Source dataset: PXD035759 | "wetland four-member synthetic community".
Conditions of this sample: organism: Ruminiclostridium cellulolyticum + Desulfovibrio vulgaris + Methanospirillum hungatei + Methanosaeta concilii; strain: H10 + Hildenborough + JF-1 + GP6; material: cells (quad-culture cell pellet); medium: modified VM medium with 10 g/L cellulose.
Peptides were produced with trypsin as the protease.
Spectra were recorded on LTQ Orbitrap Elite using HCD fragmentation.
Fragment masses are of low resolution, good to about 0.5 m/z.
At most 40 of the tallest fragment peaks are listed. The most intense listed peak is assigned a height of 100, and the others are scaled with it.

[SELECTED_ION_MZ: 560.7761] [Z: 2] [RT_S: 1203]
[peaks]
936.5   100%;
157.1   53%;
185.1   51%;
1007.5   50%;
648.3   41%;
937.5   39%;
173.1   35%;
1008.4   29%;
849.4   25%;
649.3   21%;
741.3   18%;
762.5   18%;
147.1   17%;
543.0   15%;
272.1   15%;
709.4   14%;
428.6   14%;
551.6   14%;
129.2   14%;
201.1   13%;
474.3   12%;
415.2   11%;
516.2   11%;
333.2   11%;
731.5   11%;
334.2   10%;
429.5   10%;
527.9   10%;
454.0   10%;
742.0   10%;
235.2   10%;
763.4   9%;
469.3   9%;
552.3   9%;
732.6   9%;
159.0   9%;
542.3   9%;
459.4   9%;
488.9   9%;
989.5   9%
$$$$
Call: IASSNPSMWK, very high, 99%
Molecular formula: C49H77N13O15S
Calculated monoisotopic mass: 1119.5383 Da
Explained intensity: 64%
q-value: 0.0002
Protein: Prephenate dehydrogenase (Ccel_2881, B8I875)
Species: Ruminiclostridium cellulolyticum
Measured neutral mass: 1119.538 Da
Order not fixed by the main ion series: S4-N5, P6-M8
Peak assignments: 147.1 is y1, 333.2 is y2, 648.3 is y5, 849.4 is y7, 936.5 is y8, 1007.5 is y9, 185.1 is b2, 272.1 is b3, 129.2 is y1-H2O, 989.5 is y9-H2O, 157.1 is a2, 542.3 is a6, 551.6 is precursor-H2O++, 159.0 is imm(W), 649.3 is y5 iso1, 937.5 is y8 iso1, 1008.4 is y9 iso1